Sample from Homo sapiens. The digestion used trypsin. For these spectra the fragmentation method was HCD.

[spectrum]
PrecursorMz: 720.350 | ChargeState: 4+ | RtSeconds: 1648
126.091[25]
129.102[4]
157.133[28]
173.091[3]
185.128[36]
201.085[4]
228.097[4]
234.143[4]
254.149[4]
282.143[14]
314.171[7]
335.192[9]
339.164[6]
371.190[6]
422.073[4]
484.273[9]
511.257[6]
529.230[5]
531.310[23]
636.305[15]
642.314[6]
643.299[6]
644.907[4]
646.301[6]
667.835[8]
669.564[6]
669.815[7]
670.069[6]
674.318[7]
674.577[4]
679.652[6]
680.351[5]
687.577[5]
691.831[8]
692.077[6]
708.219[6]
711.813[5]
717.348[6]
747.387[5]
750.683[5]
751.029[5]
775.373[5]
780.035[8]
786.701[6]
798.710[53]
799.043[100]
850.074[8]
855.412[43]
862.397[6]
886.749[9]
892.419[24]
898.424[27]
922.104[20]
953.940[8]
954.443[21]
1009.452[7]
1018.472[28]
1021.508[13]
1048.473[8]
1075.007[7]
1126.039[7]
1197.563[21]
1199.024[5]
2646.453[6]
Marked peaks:
y2 +SK: 234.143
y3 +T: 335.192
y5 +PV: 531.310
y7 +SE: 747.387
y10 +GED: 1048.473
y12++ +DK: 646.301
y17++: 953.940
y17+++: 636.305
y18++ +E: 1018.472
y19++ +I: 1075.007
y20+++ +T: 750.683
y22++ +GS: 1197.563
y22+++: 798.710
y24++++ +EK[+43.0058]: 674.318
y25++++ +A: 692.077
b2 +IA: 185.128
b3 +E: 314.171
y1-H2O: 129.102
y18-H2O++: 1009.452
a2: 157.133
y22+++ isotope: 799.043
Best hit: IAEK[+43.0058]GSTIETEQKEDKGEDSEPVTSK [0.55]; else [+43.0058]-IAEKGSTIETEQKEDKGEDSEPVTSK [0.45]
Positional isomers that this scan does not fully resolve.